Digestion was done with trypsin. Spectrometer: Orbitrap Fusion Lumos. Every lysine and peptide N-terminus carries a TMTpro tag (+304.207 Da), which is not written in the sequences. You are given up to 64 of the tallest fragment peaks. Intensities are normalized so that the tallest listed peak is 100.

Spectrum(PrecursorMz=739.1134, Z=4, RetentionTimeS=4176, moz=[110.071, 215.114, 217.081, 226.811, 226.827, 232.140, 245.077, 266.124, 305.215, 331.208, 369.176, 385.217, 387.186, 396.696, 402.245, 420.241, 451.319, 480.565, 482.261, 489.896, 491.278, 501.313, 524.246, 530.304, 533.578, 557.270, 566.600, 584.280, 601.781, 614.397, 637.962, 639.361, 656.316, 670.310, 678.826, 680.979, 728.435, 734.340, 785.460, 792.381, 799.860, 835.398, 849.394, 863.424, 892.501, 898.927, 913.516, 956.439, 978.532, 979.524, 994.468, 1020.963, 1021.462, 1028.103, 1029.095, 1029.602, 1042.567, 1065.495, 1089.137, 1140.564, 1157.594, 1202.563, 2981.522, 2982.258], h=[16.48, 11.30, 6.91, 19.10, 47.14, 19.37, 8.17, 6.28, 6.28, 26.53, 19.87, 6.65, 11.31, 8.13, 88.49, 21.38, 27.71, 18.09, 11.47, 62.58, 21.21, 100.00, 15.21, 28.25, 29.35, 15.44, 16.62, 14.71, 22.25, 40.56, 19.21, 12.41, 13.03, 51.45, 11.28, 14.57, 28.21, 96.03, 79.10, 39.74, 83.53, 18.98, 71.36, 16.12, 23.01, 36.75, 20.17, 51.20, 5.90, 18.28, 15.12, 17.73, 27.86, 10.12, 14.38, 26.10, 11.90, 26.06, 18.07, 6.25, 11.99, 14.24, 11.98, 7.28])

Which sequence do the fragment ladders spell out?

In neutral form, the 4+ precursor at m/z 739.1134 has a mass of 2952.424 Da.

y series, C-terminal residue first, counted from water plus a proton (19.018):
y2 232.140: +213.122 = a gap (could be G + R, or N + V, in either order)
y3 331.208: +99.068 = V
y4 402.245: +71.037 = A
y5 501.313: +99.068 = V
y6 614.397: +113.084 = L/I
y7 728.435: +114.038 = N
y8 785.460: +57.025 = G
y9 913.516: +128.056 = Q
y10 1042.567: +129.051 = E
y11 1157.594: +115.027 = D
MH+ - last y ion: 1795.84 = an unassigned stretch

In the b series, reading runs from the N-terminus and begins at a proton (1.007):
b1 420.241: +419.234 = D with the terminal +304.21
b2 491.278: +71.037 = A
b4 792.381: +301.103 = a gap (could be D + W, in either order)
b5 863.424: +71.043 = A
b6 994.468: +131.044 = M
b7 1065.495: +71.027 = A
b8 1202.563: +137.068 = H

Across the two ladders, b 1202.563 to the complement of y 1157.594: 594.28 = an unassigned stretch

So far the sequence reads DA<301.103>AMAH<594.28>DEQGNLVAV<213.122>, with masses in place of the unread parts. Any L could be I.

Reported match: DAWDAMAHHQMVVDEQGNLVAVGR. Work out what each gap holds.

WD weighs 301.106, for the gap of 301.103.
HQMVV weighs 594.295, for the gap of 594.28.
GR weighs 213.123, for the gap of 213.122.
Its calculated mass is 2952.430 Da, and the precursor gives 2952.424.

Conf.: confident
Annotated peaks: 501.313 (y5); 734.340 (b10++); 402.245 (y4); 799.860 (b11++); 785.460 (y8); 849.394 (b12++); 489.896 (b10+++); 670.310 (b9++); 956.439 (b14++); 614.397 (y6); 792.381 (b4); 898.927 (b13++); 533.578 (b11+++); 728.435 (y7); 1021.462 (b15++ iso1); 331.208 (y3); 1065.495 (b7); 601.781 (b8++); 420.241 (b1); 491.278 (b2); 913.516 (y9); 232.140 (y2); 637.962 (b14+++); 1020.963 (b15++); 566.600 (b12+++); 110.071 (H immonium); 863.424 (b5); 994.468 (b6); 680.979 (b15+++); 1202.563 (b8); 1157.594 (y11); 1042.567 (y10); 215.114 (y2-NH3); 245.077 (int(DE)); 217.081 (int(DE-CO)); 385.217 (y4-NH3); 266.124 (int(HQ)); 305.215 (tag ion); 1140.564 (y11-NH3)